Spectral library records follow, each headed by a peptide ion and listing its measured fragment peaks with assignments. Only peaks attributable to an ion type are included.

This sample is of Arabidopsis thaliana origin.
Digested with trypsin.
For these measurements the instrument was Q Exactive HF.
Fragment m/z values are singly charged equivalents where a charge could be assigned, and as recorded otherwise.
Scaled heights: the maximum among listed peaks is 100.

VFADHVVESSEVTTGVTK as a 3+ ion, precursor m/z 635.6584
147.113  7 (y1)
189.086  4 (int. ES-CO)
199.071  9 (int. ES-H2O)
201.123  9 (int. VT)
217.083  9 (int. ES)
219.149  43 (a2)
230.149  4 (y2-H2O)
247.144  14 (b2)
248.161  26 (y2)
324.130  15 (int. ADH)
335.170  4 (b6^2)
347.228  4 (y3)
359.190  8 (int. VTTG)
404.250  19 (y4)
423.199  15 (int. ADHV)
471.199  4 (int. FADH)
505.298  32 (y5)
542.273  8 (a5)
570.266  25 (b5)
606.346  100 (y6)
641.337  5 (a6)
669.333  40 (b6)
705.415  67 (y7)
768.405  24 (b7)
834.461  26 (y8)
897.448  26 (b8)
903.457  11 (y17^2)
921.486  16 (y9)
966.468  4 (b9-H2O)
984.489  8 (b9)
1008.515  15 (y10)
1053.498  15 (b10-H2O)
1071.507  4 (b10)
1137.562  6 (y11)
1182.542  20 (b11-H2O)
1200.563  13 (b11)
1236.627  10 (y12)
1658.811  17 (y16)
Match confidence: firm, 99%